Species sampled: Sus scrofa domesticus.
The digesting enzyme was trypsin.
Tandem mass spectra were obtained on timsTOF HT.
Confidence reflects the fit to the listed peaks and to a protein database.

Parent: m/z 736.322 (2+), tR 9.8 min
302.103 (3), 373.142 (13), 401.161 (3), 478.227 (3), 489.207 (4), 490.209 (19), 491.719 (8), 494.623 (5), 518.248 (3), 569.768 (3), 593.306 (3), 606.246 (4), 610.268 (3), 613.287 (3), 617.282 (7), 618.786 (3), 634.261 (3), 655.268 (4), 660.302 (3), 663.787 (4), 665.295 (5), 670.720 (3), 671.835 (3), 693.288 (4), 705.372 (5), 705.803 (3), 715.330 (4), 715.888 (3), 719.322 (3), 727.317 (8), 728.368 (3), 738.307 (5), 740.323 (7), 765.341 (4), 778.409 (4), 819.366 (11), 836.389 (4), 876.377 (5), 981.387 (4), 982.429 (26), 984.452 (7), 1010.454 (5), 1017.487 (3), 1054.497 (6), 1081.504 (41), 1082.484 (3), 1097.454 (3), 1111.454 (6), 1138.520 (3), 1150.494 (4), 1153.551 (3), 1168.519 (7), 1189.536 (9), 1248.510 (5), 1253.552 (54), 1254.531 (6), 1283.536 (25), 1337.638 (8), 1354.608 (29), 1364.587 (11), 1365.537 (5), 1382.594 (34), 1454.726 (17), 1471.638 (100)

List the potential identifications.
1. VGM[Oxidation]GQKDSYVGDEA 0.99

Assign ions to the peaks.
* 373.142 = y4-H2O
* 489.207 = b5
* 490.209 = y5
* 491.719 = b9²⁺
* 569.768 = b11²⁺
* 727.317 = precursor-H2O²⁺
* 740.323 = y7
* 819.366 = b8
* 982.429 = b9
* 1081.504 = b10
* 1138.520 = b11
* 1150.494 = y11-H2O
* 1168.519 = y11
* 1253.552 = b12
* 1364.587 = b13-H2O
* 1382.594 = b13
* 1471.638 = precursor

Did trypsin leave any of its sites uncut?
Uncut after K6; total 1.